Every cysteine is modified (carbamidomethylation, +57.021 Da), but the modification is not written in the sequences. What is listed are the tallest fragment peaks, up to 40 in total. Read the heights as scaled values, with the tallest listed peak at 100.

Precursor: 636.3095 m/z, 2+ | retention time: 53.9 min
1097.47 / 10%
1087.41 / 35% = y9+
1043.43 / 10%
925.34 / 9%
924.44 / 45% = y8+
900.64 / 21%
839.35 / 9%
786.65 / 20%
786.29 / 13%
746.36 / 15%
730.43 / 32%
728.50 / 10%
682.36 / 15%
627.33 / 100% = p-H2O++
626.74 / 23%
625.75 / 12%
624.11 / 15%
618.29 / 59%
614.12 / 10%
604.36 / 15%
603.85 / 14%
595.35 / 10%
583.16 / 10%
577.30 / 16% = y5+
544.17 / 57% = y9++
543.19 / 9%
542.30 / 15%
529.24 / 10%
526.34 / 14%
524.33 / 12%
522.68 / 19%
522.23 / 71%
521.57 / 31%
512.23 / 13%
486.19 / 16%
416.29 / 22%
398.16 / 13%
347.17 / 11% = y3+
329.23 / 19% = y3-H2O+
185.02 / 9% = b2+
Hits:
- IAYSM[+15.9949]ITEAEK [90%]
PTMs: oxidation on M5 | Backbone bonds with an ion: 4 of 10 | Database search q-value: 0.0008 | Protein match: Cysteine synthase (AB1Y20_004784, A0AB34IZ40)

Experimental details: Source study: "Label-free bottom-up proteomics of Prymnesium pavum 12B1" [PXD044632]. Source organism: Prymnesium parvum. The protein sample was treated with trypsin for digestion. Instrument and fragmentation method: Orbitrap Fusion, CID. The fragment scans are low resolution (about ±0.5 m/z).